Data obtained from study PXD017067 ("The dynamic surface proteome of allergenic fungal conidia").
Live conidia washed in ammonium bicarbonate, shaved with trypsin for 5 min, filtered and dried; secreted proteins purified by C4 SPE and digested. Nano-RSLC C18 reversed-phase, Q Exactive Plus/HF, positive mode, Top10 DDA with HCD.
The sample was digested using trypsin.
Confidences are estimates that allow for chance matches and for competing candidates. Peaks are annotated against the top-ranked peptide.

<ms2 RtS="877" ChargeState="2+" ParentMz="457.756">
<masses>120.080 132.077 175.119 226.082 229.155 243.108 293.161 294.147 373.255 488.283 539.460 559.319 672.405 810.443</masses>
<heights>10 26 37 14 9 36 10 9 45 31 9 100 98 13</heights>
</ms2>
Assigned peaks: 175.119 -> y1, 226.082 -> b2-NH3, 243.108 -> b2, 373.255 -> y3, 488.283 -> y4, 559.319 -> y5, 672.405 -> y6
Best match: NQIADVVR
P(correct): 99%
Modified residues: none; Share of listed intensity explained: 81%; Cleavages seen: 5 of 7; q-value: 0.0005; From protein: Probable glucan 1,3-beta-glucosidase A (exgA, Q4WK60); Residues: 228-235; Peptide ends: one end was not made by the enzyme